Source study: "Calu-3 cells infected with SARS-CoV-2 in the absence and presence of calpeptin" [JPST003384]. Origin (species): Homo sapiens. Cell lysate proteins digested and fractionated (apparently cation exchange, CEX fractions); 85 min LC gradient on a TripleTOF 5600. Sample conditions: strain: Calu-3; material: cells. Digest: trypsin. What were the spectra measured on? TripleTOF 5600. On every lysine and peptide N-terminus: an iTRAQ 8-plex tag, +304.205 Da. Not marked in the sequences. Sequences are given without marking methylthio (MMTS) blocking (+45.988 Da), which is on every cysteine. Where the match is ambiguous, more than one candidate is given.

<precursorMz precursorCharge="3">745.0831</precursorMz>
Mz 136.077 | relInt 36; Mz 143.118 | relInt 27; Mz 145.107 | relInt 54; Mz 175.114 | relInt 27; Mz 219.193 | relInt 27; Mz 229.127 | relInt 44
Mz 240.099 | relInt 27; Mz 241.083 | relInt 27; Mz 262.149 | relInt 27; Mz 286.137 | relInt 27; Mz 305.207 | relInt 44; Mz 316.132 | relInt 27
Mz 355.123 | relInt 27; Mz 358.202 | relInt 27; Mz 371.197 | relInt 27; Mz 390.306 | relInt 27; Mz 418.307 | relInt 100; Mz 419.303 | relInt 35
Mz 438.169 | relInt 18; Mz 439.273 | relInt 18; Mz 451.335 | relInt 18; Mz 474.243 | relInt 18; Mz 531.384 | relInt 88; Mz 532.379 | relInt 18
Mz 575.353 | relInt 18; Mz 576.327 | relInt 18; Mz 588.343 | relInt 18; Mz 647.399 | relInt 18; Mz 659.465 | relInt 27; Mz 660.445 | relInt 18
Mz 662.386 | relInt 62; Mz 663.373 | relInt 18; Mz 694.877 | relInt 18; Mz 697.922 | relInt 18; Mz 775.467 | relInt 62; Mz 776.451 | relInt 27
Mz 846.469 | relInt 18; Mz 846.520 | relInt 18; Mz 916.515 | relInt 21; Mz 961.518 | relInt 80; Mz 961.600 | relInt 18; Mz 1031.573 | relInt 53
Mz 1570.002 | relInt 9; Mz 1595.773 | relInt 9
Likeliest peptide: IIQEQDAGLDALSSIISR
Confidence: very likely, 90%
Modified residues: only the fixed ones
Chemical formula: C89[13C]7H165N26[15N]O33
Mass error: +0.3 ppm
Taxon: Homo sapiens
Precursor neutral mass: 2232.227 Da
Ions assigned:
mz,ion
262.149,y2
575.353,y5
662.386,y6
775.467,y7
846.520,y8
961.518,y9
531.384,b2
1031.573,b6
358.202,y3-17
390.306,a1
371.197,internal IQE